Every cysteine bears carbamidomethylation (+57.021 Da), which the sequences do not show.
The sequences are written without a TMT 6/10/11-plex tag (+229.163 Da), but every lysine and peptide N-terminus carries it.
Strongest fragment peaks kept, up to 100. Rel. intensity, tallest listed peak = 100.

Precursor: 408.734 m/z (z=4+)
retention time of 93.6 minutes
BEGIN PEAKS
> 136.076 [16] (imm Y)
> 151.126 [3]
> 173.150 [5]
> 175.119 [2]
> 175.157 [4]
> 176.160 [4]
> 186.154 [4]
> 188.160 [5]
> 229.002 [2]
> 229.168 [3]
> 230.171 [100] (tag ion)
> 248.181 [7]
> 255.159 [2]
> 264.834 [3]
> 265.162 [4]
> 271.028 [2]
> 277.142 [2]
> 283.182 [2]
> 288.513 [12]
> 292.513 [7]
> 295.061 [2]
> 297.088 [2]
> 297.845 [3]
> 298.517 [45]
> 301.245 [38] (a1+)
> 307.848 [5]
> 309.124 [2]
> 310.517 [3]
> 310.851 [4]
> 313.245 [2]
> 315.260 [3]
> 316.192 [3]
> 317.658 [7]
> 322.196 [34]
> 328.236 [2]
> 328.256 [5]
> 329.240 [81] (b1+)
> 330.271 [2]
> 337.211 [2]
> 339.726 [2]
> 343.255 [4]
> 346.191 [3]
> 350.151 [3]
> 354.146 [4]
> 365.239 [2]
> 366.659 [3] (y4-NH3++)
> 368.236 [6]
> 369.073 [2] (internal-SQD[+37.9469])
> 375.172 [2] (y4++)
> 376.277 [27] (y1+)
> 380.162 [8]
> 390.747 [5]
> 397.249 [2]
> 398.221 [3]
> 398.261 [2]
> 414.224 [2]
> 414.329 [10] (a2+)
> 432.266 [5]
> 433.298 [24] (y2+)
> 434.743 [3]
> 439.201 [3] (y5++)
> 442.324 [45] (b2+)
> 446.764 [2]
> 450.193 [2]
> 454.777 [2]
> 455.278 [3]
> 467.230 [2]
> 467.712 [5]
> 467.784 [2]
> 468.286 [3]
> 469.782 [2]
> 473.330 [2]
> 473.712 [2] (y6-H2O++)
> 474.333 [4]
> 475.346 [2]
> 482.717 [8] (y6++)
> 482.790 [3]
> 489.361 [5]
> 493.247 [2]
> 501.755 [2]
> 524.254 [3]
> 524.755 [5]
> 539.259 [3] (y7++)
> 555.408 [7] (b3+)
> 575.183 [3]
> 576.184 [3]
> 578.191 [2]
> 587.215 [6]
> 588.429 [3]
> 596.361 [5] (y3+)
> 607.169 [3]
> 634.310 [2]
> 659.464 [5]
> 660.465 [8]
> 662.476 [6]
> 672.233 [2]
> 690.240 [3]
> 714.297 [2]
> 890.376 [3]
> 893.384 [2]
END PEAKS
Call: VLLLSQDYGK + a calcium ion in place of two protons (+37.947 Da) (site open) 0.90
Protein: Spectrin beta chain, non-erythrocytic 1 (Sptbn1, Q62261); Position in protein: 549-558; Taxon: Mus musculus; Neutral mass: 1630.907 Da

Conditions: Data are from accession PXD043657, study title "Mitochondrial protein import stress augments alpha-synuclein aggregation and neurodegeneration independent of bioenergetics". The sample was taken from Mus musculus. Experimental condition: material: spinal cord, Triton X-100 insoluble fraction; extract: 0.5% Triton X-100 insoluble fraction. Digested with trypsin. Mass spectrometer used: Orbitrap Fusion Lumos.